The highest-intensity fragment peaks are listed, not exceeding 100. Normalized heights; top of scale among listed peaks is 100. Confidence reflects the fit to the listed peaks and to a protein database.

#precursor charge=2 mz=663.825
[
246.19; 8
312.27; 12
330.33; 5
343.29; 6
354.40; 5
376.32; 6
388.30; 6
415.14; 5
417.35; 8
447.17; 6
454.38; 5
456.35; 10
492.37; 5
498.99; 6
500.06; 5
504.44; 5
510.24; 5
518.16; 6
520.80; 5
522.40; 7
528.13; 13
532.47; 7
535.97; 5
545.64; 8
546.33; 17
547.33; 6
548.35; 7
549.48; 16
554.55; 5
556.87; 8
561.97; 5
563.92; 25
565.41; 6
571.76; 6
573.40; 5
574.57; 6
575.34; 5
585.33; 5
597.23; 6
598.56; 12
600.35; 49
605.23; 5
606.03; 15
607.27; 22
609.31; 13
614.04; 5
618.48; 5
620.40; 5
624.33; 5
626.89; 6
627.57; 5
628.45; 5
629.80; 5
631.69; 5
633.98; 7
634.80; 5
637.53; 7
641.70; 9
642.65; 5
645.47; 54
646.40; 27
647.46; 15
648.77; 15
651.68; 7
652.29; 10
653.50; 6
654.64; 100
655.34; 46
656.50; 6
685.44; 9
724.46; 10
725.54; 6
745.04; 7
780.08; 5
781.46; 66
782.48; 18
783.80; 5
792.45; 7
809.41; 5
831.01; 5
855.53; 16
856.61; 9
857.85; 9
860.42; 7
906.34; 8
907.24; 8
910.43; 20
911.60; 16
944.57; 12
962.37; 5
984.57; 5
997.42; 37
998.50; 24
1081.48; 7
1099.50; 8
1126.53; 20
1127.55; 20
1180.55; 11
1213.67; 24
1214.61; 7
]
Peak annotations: 246.19 -> y(2), 522.40 -> y(4), 609.31 -> y(5), 724.46 -> y(6), 781.46 -> y(7), 910.43 -> y(8), 997.42 -> y(9), 1126.53 -> y(10), 563.92 -> y(10) 2+, 1213.67 -> y(11), 607.27 -> y(11) 2+, 417.35 -> b(4), 546.33 -> b(5), 1081.48 -> b(10), 1180.55 -> b(11), 312.27 -> b(3)-H2O, 528.13 -> b(5)-H2O, 585.33 -> b(6)-H2O, 518.16 -> a(5), 654.64 -> p-H2O 2+, 547.33 -> b(5) isotope, 725.54 -> y(6) isotope, 782.48 -> y(7) isotope, 998.50 -> y(9) isotope, 1214.61 -> y(11) isotope
Potential peptides:
#1 ISESEGDSYIVK: 0.99
Chemical formula: C57H91N13O23
Theoretical neutral mass: 1325.6351 Da
Explained intensity: 42%
Bonds covered: 10 of 11
Precursor neutral mass: 1325.635 Da

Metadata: The study covers Bathymodiolus thermophilus and Bathymodiolus azoricus. Sample conditions: material: gill tissue. Proteins were proteolysed with trypsin. Fragment tolerance: 0.5 m/z.